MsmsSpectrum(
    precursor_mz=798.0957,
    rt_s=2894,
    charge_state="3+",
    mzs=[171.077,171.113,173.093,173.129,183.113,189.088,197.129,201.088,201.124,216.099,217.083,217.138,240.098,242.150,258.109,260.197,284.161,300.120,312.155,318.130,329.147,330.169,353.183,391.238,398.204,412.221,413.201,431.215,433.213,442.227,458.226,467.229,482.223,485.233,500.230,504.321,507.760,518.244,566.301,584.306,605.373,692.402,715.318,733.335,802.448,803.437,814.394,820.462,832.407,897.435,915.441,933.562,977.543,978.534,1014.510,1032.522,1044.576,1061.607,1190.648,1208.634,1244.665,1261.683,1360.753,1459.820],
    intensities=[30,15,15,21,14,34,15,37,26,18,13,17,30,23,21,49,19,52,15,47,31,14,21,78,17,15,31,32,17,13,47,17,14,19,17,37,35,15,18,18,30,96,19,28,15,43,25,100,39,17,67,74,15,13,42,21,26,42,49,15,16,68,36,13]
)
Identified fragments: 820.462 is y7 | 692.402 is y6 | 391.238 is y3 | 1261.683 is y11 | 915.441 is b9-H2O | 300.120 is b3-H2O | 260.197 is y2 | 1190.648 is y10 | 318.130 is b3 | 803.437 is y7-NH3 | 1014.510 is b10-H2O | 1061.607 is y9 | 832.407 is b8 | 201.088 is internal-AE | 504.321 is y4 | 1360.753 is y12 | 189.088 is b2 | 431.215 is b4 | 413.201 is b4-H2O | 329.147 is internal-AEQ | 605.373 is y5 | 240.098 is internal-EQ-H2O | 171.077 is b2-H2O | 733.335 is b7 | 1044.576 is y9-NH3 | 201.124 is internal-LS | 814.394 is b8-H2O | 242.150 is internal-QL | 1032.522 is b10 | 173.129 is internal-LS-CO | 258.109 is internal-EQ | 216.099 is internal-SQ | 433.213 is internal-STIM | 1244.665 is y11-NH3 | 312.155 is internal-SEL-H2O | 802.448 is y7-H2O | 171.113 is internal-VA | 173.093 is internal-AE-CO | 518.244 is b5 | 183.113 is internal-LS-H2O | 330.169 is internal-SEL | 442.227 is internal-AEQL | 217.083 is internal-SE | 1459.820 is y13
First choice: TSELSSQVTVVAEQLQSTIMLK
Confidence: 99%
Formula: C102H178N26O37S; Monoisotopic mass: 2391.2567 Da; Bond coverage: 17 of 21; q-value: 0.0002; Neutral mass: 2391.265 Da

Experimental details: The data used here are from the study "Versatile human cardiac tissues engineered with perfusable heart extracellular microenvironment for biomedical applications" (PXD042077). Biological source: Sus scrofa domesticus. Experimental condition: material: decellularized heart extracellular matrix hydrogel. Protein cleavage by trypsin. Instrument = Q Exactive HF; fragmentation = HCD.